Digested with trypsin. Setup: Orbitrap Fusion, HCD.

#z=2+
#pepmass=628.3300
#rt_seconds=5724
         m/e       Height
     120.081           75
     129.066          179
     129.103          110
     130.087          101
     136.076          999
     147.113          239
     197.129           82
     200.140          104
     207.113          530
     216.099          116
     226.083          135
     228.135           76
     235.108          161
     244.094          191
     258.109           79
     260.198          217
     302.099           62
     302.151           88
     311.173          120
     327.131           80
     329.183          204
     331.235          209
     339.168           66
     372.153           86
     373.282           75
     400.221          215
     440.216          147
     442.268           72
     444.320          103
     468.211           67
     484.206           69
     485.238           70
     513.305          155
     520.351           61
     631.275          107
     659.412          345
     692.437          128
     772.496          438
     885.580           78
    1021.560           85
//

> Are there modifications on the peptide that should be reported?
No, there is none to report.

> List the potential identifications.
{"YADDVATFILK": "very strong"}

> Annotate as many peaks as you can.
y1 at 147.113; y2 at 260.198; y3 at 373.282; y4 at 520.351; y6 at 692.437; y9 at 1021.560; b2 at 235.108; y1-H2O at 129.103; y1-NH3 at 130.087; a2 at 207.113; internal-ADD at 302.099; immonium F at 120.081; immonium Y at 136.076

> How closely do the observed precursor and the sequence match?
The theoretical m/z is 628.3321, which gives an error of -3.3 ppm.